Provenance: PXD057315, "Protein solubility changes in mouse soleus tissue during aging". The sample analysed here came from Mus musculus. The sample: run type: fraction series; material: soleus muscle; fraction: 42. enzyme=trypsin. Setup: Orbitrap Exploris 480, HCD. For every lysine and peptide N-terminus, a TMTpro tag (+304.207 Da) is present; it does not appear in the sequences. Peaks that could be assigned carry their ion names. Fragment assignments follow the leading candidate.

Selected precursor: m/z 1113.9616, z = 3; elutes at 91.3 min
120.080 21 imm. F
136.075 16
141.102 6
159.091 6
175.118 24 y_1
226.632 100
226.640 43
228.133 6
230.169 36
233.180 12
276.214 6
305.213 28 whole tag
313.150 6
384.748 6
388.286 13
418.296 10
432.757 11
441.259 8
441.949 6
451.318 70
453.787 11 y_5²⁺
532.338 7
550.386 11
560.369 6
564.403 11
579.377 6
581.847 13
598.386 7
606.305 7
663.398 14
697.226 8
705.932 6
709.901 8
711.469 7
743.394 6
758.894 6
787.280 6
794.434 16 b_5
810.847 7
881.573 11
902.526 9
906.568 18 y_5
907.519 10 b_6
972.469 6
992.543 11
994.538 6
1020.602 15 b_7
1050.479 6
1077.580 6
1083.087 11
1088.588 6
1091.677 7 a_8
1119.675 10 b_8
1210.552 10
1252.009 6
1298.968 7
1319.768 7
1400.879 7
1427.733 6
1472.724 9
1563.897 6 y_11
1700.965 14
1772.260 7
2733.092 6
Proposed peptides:
- FGGIDILVNNASAISLTNTLDTPTKR [high]
Molecular formula: C135[13C]14H249N35[15N]4O46
Calculated monoisotopic mass: 3338.8695 Da
Intensity explained: 20%
Bonds covered: 7 of 25
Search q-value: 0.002
Residues the ladder does not order: F1-D5, N9-S15, L16-D21, T22-K25